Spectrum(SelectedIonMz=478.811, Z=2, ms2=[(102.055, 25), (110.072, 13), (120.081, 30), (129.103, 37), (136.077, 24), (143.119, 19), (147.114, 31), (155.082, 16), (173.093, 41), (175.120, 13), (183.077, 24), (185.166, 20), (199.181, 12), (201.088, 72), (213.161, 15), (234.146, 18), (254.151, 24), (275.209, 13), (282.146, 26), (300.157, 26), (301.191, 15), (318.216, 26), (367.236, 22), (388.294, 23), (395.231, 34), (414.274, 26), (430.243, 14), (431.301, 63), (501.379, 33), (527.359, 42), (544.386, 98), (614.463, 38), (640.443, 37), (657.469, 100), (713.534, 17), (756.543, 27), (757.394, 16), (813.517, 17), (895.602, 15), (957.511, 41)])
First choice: EAVLLLK[Carbamyl]K (fairly confident, 85%)
Modifications: carbamylation on K7
Elemental formula: C44H81N11O12
Calculated mass: 955.6066 Da
Bond coverage: 6 of 7
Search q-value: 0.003
Precursor neutral mass: 955.607 Da
Order not fixed by the main ion series: E1-A2
Fragment assignments:
102.055	a1
129.103	y1-H2O
147.114	y1
173.093	a2
183.077	b2-H2O
185.166	int. VL-CO
201.088	b2
213.161	int. VL
282.146	b3-H2O
300.157	b3
301.191	y2-NH3
318.216	y2
395.231	b4-H2O
414.274	y3-NH3
431.301	y3
527.359	y4-NH3
544.386	y4
640.443	y5-NH3
657.469	y5
756.543	y6

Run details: Sample: Homo sapiens. Protease: trypsin. The experiment used Orbitrap Exploris 480 as its mass spectrometer. Processing: isotope clusters collapsed and converted to charge 1; other peaks left as measured.